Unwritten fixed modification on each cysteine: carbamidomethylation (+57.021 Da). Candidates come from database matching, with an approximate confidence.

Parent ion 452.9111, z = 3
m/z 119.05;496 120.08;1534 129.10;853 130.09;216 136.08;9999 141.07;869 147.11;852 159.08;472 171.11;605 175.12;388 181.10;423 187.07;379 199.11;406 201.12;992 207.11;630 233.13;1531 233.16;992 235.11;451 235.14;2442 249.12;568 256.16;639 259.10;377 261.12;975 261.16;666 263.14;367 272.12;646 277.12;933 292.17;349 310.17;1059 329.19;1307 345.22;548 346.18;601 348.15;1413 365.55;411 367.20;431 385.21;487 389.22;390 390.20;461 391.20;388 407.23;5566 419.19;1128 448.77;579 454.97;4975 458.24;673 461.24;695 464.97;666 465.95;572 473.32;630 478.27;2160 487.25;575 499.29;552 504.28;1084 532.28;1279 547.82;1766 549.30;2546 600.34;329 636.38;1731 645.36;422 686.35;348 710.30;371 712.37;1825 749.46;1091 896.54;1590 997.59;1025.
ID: IFQ(deam)AALYAAPYK (confidence 99%)
Elemental formula: C67H97N13O17
Share of listed intensity explained: 59%
Cleavages seen: 10 of 11
Protein match: Glycolipid transfer protein (GLTP, Q9NZD2)
Protein's organism: Homo sapiens
Precursor neutral mass: 1355.711 Da
Order taken from the database: I1-F2
Ion assignments: imm(Y) = 136.08 | y3 = 407.23 | y5 = 549.30 | y4 = 478.27 | y6 = 712.37 | imm(F) = 120.08 | internal PY-CO = 233.13 | internal FQ(deam)A = 348.15 | b5 = 532.28 | internal FQ(deam)AA = 419.19 | a5 = 504.28 | y2 = 310.17 | a2 = 233.16 | internal PY = 261.12 | internal FQ(deam) = 277.12 | y1-H2O = 129.10 | y1 = 147.11 | b4 = 461.24 | b2 = 261.16 | internal Q(deam)AA = 272.12 | internal AAL = 256.16 | internal YA-CO = 207.11 | internal FQ(deam)-CO = 249.12 | internal Q(deam)AAL = 385.21 | b3 = 390.20 | internal YA = 235.11 | b6 = 645.36 | y3-H2O = 389.22 | y2-H2O = 292.17 | y1-NH3 = 130.09

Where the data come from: The sample comes from Homo sapiens. The peptides result from digestion with trypsin. Method used for fragmentation: HCD.